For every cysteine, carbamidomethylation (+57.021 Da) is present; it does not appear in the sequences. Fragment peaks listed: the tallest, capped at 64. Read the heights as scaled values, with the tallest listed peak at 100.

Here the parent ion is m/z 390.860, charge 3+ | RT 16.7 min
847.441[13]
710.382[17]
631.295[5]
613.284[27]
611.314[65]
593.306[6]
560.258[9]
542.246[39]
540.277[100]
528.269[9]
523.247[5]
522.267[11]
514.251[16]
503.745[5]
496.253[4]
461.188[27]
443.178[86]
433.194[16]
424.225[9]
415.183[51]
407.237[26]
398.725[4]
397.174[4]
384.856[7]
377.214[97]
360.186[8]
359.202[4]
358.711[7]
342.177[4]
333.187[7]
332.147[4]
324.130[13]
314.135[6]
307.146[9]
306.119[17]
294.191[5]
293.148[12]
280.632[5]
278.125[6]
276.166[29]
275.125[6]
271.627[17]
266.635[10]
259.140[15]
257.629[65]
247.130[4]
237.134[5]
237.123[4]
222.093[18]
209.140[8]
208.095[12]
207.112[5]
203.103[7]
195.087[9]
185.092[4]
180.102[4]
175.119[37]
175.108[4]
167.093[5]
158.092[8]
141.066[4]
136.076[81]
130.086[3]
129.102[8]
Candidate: EGHHVAYTTR [very strong]
Formula: C50H75N17O16
Explained intensity: 75%
Cleavages seen: 7 of 9
Protein match: Mucin-2 (MUC2, Q02817)
Protein positions: 943-952
Neutral mass: 1169.558 Da
Ions assigned:
136.076: immonium Y
158.092: y(1)-NH3
167.093: GH-CO internal
175.108: TT-CO internal
175.119: y(1)
185.092: TT-H2O internal
195.087: GH internal
203.103: TT internal
209.140: HV-CO internal
222.093: b(4)-H2O++
237.134: HV internal
247.130: HH-CO internal
259.140: y(2)-NH3
271.627: b(5)-H2O++
275.125: HH internal
276.166: y(2)
280.632: b(5)++
306.119: b(3)-H2O
307.146: b(6)-H2O++
324.130: b(3)
332.147: GHH internal
359.202: y(3)-H2O
360.186: y(3)-NH3
377.214: y(3)
384.856: parent-H2O+++
424.225: y(7)++
433.194: a(4)
443.178: b(4)-H2O
461.188: b(4)
522.267: y(4)-H2O
523.247: y(4)-NH3
540.277: y(4)
542.246: b(5)-H2O
560.258: b(5)
593.306: y(5)-H2O
611.314: y(5)
613.284: b(6)-H2O
631.295: b(6)
710.382: y(6)
847.441: y(7)

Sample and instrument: Organism(s): Homo sapiens. The experiment used HCD for fragmentation.